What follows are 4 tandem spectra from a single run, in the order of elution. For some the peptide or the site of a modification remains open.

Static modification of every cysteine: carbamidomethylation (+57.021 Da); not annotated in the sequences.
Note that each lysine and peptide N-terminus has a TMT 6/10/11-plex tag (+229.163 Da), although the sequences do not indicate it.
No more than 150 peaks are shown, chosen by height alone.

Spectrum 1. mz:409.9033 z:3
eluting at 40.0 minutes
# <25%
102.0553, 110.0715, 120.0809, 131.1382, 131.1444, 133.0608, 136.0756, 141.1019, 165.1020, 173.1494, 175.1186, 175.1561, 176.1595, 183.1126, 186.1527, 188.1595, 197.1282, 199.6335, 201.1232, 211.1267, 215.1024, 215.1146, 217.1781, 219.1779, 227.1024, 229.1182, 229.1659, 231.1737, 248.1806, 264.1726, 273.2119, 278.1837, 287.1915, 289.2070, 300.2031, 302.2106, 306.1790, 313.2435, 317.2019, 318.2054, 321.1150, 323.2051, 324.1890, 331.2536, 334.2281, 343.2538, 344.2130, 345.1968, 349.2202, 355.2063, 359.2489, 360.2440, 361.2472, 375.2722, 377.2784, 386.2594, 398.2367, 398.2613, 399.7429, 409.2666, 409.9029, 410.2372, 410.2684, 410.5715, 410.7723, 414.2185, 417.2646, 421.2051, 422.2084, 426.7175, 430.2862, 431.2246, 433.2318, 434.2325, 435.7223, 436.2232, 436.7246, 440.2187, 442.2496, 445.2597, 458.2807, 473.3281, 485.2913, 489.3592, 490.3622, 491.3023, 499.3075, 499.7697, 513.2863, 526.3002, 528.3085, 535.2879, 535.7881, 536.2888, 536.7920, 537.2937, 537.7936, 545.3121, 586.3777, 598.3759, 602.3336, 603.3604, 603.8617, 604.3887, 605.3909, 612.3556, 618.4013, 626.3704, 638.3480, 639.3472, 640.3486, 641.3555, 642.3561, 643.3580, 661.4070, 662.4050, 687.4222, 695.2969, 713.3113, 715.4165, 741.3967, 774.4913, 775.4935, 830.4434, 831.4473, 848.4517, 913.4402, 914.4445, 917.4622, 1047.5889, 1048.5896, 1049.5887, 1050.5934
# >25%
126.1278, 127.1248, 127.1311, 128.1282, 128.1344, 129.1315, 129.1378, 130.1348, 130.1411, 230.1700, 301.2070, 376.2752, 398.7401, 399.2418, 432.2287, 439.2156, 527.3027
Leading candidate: SDVALDK and a sodium ion in place of a proton (+21.982 Da), position not fixed by the fragments
Estimated probability: 90%
Source protein: Inactive heparanase-2 (HPSE2, Q8WWQ2)
Labelled peaks: 126.1278 -> reporter, 127.1248 -> reporter, 127.1311 -> reporter, 128.1282 -> reporter, 128.1344 -> reporter, 129.1315 -> reporter, 129.1378 -> reporter, 130.1348 -> reporter, 130.1411 -> reporter, 131.1382 -> reporter, 131.1444 -> reporter, 230.1700 -> whole tag, 231.1737 -> whole tag iso1, 289.2070 -> a1, 317.2019 -> b1, 318.2054 -> b1 iso1, 359.2489 -> y1-NH3, 376.2752 -> y1, 377.2784 -> y1 iso1, 398.7401 -> y5(2+), 399.2418 -> y5(2+) iso1, 399.7429 -> y5(2+) iso2, 409.9029 -> prec(3+), 410.2372 -> prec(3+) iso1, 410.5715 -> prec(3+) iso2, 414.2185 -> b2-H2O, 421.2051 -> int(VALD[Cation:Na]), 422.2084 -> int(VALD[Cation:Na]) iso1, 432.2287 -> b2, 433.2318 -> b2 iso1, 434.2325 -> b2 iso2, 513.2863 -> y2, 602.3336 -> b4, 626.3704 -> y3, 687.4222 -> a5, 715.4165 -> b5

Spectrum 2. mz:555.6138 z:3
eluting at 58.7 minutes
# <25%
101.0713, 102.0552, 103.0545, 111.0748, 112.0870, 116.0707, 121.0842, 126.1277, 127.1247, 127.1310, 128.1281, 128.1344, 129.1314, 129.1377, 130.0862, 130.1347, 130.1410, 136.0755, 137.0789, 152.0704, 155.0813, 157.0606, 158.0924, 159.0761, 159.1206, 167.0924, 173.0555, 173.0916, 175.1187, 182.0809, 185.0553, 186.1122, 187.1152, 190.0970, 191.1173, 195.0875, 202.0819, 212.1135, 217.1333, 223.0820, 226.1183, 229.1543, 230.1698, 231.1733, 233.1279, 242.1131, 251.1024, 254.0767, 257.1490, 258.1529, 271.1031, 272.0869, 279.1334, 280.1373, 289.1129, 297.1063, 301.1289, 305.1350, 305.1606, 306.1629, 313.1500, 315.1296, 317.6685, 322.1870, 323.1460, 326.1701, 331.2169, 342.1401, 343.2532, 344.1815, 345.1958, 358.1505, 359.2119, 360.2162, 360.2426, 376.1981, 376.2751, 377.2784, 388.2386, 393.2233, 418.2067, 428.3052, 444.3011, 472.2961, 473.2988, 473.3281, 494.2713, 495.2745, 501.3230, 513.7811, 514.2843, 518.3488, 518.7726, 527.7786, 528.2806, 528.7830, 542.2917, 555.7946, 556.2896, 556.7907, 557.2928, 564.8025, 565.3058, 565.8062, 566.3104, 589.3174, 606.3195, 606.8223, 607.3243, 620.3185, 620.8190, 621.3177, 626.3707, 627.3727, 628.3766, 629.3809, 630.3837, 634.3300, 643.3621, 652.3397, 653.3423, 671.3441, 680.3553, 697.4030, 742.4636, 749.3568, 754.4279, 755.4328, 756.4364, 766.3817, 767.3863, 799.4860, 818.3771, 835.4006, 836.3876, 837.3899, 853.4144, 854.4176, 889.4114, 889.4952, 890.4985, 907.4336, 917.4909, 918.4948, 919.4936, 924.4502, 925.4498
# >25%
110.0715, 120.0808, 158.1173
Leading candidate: EIPGAGYHGQFPY
Estimated probability: 99%
Bond coverage: 10 of 12 | Source protein: Myocilin (MYOC, Q99972) | Residues whose order the peaks leave open: P3-G4, G9-Q10
Labelled peaks: 101.0713 -> Q immonium, 102.0552 -> E immonium, 110.0715 -> H immonium, 111.0748 -> H immonium iso1, 120.0808 -> F immonium, 121.0842 -> F immonium iso1, 126.1277 -> reporter, 127.1247 -> reporter, 127.1310 -> reporter, 128.1281 -> reporter, 128.1344 -> reporter, 129.1314 -> reporter, 129.1377 -> reporter, 130.1347 -> reporter, 130.1410 -> reporter, 136.0755 -> Y immonium, 137.0789 -> Y immonium iso1, 182.0809 -> y1, 226.1183 -> int(PGA), 230.1698 -> whole tag, 231.1733 -> whole tag iso1, 279.1334 -> y2, 280.1373 -> y2 iso1, 323.1460 -> int(HGQ), 331.2169 -> a1, 358.1505 -> int(GYH), 359.2119 -> b1, 360.2162 -> b1 iso1, 444.3011 -> a2, 472.2961 -> b2, 473.2988 -> b2 iso1, 518.7726 -> b8-H2O(2+), 527.7786 -> b8(2+), 528.2806 -> b8(2+) iso1, 528.7830 -> b8(2+) iso2, 620.3185 -> b10(2+), 620.8190 -> b10(2+) iso1, 621.3177 -> b10(2+) iso2, 626.3707 -> b4, 627.3727 -> b4 iso1, 697.4030 -> b5, 754.4279 -> b6, 755.4328 -> b6 iso1, 756.4364 -> b6 iso2, 889.4952 -> a7, 890.4985 -> a7 iso1, 917.4909 -> b7, 918.4948 -> b7 iso1, 919.4936 -> b7 iso2

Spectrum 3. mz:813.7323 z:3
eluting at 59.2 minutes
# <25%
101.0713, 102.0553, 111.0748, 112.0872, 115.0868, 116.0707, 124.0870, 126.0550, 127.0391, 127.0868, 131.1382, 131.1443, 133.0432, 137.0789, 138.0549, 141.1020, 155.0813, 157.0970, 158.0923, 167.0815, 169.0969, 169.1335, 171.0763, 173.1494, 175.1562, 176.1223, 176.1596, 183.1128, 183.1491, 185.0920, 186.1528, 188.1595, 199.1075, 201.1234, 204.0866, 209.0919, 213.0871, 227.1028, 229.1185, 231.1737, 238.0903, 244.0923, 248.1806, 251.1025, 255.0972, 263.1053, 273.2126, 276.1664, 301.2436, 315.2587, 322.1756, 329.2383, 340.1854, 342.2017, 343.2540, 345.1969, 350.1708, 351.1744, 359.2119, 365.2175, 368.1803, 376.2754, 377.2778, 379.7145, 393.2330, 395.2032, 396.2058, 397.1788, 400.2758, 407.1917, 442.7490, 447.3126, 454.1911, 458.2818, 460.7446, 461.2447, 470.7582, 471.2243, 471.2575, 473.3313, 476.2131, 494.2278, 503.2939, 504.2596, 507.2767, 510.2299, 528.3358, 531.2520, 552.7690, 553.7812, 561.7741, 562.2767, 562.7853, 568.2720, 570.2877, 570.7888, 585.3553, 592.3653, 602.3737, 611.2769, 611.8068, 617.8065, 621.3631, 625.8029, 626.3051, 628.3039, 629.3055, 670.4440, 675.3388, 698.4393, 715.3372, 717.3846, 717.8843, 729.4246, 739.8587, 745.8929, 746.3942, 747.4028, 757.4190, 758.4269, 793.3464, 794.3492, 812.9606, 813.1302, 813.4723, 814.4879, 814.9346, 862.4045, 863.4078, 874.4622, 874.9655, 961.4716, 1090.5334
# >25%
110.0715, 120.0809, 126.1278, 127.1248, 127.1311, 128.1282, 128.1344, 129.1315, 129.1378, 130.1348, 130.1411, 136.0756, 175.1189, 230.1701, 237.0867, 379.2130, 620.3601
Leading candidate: unidentified

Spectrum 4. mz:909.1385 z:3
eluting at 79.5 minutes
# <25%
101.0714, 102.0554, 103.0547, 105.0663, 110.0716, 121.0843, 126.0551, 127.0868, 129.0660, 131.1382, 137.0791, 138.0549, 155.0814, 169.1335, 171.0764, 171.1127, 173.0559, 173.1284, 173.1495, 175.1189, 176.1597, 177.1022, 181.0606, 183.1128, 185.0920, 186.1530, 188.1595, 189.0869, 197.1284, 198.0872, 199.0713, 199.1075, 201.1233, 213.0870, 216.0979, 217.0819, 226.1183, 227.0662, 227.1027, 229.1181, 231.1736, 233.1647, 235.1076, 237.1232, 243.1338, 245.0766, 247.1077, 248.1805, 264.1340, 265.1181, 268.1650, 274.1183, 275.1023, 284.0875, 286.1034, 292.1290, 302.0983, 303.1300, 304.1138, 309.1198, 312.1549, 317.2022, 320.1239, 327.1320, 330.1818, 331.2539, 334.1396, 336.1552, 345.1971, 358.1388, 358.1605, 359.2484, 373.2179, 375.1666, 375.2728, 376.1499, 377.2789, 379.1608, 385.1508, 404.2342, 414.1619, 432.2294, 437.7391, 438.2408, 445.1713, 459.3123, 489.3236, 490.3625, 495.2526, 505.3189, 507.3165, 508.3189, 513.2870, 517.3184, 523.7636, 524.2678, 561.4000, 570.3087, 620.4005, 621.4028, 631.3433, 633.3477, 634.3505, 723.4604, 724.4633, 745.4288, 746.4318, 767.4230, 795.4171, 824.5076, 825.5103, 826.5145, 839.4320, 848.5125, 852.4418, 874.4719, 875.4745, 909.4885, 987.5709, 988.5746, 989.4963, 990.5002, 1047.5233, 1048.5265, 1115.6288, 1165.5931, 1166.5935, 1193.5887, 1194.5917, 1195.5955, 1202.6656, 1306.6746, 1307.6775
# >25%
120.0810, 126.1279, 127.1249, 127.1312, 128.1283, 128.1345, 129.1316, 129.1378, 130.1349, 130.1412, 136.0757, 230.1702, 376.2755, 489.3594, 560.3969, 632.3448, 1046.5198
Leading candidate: SSIDIEN[Deamidated]GFISESQYTYALK selected as M+1
Estimated probability: 90%
Bond coverage: 18 of 19 | Source protein: Complement factor H (CFH, P08603) | Residues whose order the peaks leave open: S11-E12
Labelled peaks: 101.0714 -> Q immonium, 102.0554 -> E immonium, 120.0810 -> F immonium, 121.0843 -> F immonium iso1, 126.1279 -> reporter, 127.1249 -> reporter, 127.1312 -> reporter, 128.1283 -> reporter, 128.1345 -> reporter, 129.1316 -> reporter, 129.1378 -> reporter, 130.1349 -> reporter, 130.1412 -> reporter, 131.1382 -> reporter, 136.0757 -> Y immonium, 137.0791 -> Y immonium iso1, 173.0559 -> int(N[Deamidated]G), 173.1284 -> int(SI-CO), 183.1128 -> int(SI-H2O), 189.0869 -> int(SE-CO), 198.0872 -> int(SQ-H2O), 199.0713 -> int(SE-H2O), 201.1233 -> int(SI), 216.0979 -> int(SQ), 217.0819 -> int(SE), 227.0662 -> int(EN[Deamidated]-H2O), 229.1181 -> int(ID), 230.1702 -> whole tag, 231.1736 -> whole tag iso1, 235.1076 -> int(YA), 237.1232 -> int(YT-CO), 243.1338 -> int(IE), 245.0766 -> int(EN[Deamidated]), 247.1077 -> int(YT-H2O), 264.1340 -> int(QY-CO), 265.1181 -> int(YT), 284.0875 -> int(EN[Deamidated]G-H2O), 286.1034 -> int(SES-H2O), 292.1290 -> int(QY), 302.0983 -> int(EN[Deamidated]G), 304.1138 -> int(SES), 317.2022 -> b1, 320.1239 -> int(N[Deamidated]GF), 336.1552 -> int(TYA), 358.1605 -> int(DIE), 359.2484 -> y1-NH3, 376.2755 -> y1, 377.2789 -> y1 iso1, 379.1608 -> int(SQY), 404.2342 -> b2, 489.3236 -> a3, 489.3594 -> y2, 490.3625 -> y2 iso1, 517.3184 -> b3, 560.3969 -> y3, 561.4000 -> y3 iso1, 632.3448 -> b4, 633.3477 -> b4 iso1, 634.3505 -> b4 iso2, 723.4604 -> y4, 724.4633 -> y4 iso1, 745.4288 -> b5, 746.4318 -> b5 iso1, 824.5076 -> y5, 825.5103 -> y5 iso1, 826.5145 -> y5 iso2, 874.4719 -> b6, 875.4745 -> b6 iso1, 987.5709 -> y6, 988.5746 -> y6 iso1, 989.4963 -> b7, 990.5002 -> b7 iso1, 1046.5198 -> b8, 1047.5233 -> b8 iso1, 1048.5265 -> b8 iso2, 1115.6288 -> y7, 1165.5931 -> a9, 1166.5935 -> a9 iso1, 1193.5887 -> b9, 1194.5917 -> b9 iso1, 1195.5955 -> b9 iso2, 1202.6656 -> y8, 1306.6746 -> b10, 1307.6775 -> b10 iso1

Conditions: Species: Homo sapiens. Sample conditions: run type: fraction series; material: corneal stroma tissue (surgical lenticule); clinical group: myopia; tmt channels: low myopia (3 pools) and high myopia (3 pools); fraction: fraction 5. Proteins were proteolysed with trypsin. Peptides were fragmented with HCD and the spectra were recorded on Q Exactive.